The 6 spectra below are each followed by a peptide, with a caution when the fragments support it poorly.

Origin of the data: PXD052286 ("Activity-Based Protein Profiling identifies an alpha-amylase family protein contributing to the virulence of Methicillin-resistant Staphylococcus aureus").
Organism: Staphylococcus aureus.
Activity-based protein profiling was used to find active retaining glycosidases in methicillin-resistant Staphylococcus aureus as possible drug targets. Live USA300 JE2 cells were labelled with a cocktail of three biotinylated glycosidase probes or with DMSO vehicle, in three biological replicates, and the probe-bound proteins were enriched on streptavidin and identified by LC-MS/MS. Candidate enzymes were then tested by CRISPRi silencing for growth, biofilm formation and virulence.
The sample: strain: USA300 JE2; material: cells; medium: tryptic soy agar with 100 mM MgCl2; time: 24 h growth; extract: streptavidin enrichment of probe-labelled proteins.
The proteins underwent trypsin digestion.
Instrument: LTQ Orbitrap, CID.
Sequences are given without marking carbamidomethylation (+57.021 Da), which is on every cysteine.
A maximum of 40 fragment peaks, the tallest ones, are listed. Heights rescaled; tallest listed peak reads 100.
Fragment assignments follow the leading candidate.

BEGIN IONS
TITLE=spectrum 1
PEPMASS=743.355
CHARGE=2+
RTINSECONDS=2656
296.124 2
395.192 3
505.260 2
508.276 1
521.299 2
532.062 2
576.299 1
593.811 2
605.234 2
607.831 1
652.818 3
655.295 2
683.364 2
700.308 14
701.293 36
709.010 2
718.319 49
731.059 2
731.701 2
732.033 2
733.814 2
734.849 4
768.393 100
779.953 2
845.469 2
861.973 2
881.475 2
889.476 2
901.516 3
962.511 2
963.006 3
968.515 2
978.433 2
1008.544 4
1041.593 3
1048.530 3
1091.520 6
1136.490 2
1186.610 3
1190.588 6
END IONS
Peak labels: nothing assigned
Peptide: no reliable match

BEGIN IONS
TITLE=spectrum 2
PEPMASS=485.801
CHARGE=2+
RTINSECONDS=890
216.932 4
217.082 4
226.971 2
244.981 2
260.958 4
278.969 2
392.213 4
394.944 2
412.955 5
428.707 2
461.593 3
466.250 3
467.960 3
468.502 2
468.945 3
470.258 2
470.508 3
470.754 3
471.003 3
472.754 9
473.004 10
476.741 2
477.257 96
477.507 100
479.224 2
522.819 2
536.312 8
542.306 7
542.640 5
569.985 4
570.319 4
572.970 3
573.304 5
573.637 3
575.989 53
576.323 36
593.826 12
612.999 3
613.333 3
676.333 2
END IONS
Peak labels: nothing assigned
Peptide: no reliable match

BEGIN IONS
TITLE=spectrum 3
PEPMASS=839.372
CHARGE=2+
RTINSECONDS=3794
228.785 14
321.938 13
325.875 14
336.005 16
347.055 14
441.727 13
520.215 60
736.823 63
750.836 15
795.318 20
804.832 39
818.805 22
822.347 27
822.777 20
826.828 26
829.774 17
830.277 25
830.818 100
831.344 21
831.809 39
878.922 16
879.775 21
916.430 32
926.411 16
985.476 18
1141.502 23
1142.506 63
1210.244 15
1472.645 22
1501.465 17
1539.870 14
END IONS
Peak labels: nothing assigned
Peptide: no reliable match

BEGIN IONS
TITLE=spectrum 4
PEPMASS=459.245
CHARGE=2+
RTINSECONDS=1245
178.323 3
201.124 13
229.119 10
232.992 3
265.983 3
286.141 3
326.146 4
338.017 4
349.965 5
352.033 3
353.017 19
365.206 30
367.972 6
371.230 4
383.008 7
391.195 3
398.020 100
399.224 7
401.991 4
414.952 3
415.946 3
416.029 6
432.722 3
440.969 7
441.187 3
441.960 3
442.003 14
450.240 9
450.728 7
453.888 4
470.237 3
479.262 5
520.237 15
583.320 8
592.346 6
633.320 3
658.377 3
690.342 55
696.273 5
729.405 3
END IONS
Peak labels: nothing assigned
Peptide: none found

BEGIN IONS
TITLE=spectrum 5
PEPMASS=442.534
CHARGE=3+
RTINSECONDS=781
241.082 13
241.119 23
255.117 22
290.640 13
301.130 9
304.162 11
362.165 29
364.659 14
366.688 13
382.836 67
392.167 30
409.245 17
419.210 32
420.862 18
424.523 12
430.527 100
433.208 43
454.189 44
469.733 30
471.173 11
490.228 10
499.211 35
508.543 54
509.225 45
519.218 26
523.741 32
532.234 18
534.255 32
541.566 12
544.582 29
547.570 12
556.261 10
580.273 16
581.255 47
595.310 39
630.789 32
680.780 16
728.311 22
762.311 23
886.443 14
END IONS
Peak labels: y3 433.208, y6²⁺ 419.210, y8²⁺ 534.255, y7²⁺ 469.733, b6-H2O 728.311, y4 580.273, b6-H2O²⁺ 364.659, y4²⁺ 290.640, b2-H2O 241.082, y2 304.162, b4-H2O 471.173
Peptide: EEETKEFEER, fairly confident, 95%
Modifications: none; Elemental formula: C55H84N14O24; Theoretical neutral mass: 1324.5783 Da; Order not shown by the fragments: K5-E6, E9-R10

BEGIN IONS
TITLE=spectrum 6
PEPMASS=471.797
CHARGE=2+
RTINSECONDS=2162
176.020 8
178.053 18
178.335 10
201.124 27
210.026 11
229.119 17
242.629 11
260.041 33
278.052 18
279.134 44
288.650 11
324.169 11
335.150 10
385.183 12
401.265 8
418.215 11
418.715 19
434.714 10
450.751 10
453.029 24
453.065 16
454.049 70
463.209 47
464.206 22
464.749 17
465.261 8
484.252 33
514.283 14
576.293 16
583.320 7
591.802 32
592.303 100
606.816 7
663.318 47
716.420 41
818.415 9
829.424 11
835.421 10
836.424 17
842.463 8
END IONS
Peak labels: y6 716.420
Peptide: LLDIVEIK, tentative, 50%